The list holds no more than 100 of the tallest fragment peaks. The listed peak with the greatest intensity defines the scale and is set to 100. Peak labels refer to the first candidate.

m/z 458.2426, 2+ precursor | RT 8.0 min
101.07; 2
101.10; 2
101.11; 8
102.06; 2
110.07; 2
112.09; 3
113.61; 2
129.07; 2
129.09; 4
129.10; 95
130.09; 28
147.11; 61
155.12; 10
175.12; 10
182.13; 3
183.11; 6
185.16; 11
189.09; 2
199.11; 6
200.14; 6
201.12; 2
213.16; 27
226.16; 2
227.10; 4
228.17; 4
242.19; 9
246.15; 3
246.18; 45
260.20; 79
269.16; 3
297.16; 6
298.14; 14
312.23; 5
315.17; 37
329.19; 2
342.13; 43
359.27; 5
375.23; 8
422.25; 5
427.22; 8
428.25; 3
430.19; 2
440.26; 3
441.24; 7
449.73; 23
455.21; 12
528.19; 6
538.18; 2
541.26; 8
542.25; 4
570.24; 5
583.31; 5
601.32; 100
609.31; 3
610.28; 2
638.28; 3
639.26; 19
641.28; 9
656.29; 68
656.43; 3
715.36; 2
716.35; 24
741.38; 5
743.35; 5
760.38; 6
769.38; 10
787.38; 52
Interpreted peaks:
| m/z | ion |
|---|---|
| 147.11 | y1 +K |
| 260.20 | y2 +I |
| 375.23 | y3 +D |
| 601.32 | y5 +PE |
| 716.35 | y6 +D |
| 787.38 | y7 +A |
| 200.14 | b2 +KA |
| 315.17 | b3 +D |
| 541.26 | b5 +PE |
| 656.29 | b6 +D |
| 769.38 | b7 +I |
| 129.10 | y1-H2O |
| 130.09 | y1-NH3 |
| 242.19 | y2-H2O |
| 583.31 | y5-H2O |
| 182.13 | b2-H2O |
| 183.11 | b2-NH3 |
| 297.16 | b3-H2O |
| 298.14 | b3-NH3 |
| 638.28 | b6-H2O |
| 639.26 | b6-NH3 |
| 101.11 | a1 |
| 741.38 | a7 |
| 449.73 | parent-NH3^2 |
| 199.11 | internal-PE-CO |
| 227.10 | internal-PE |
| 342.13 | internal-DPE |
| 455.21 | internal-PEDI |
| 102.06 | E immonium |
Hits: {"KADPEDIK": "confident, 99%"}
Modifications: none
Chemical formula: C39H66N10O15
Bonds covered: 6 of 7
Protein's organism: Akkermansia muciniphila

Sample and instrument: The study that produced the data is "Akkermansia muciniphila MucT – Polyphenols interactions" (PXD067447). The sample originates from Akkermansia muciniphila ATCC BAA-835. Proteolysis: trypsin. Spectra were acquired by HCD fragmentation; the instrument was Orbitrap Exploris 480.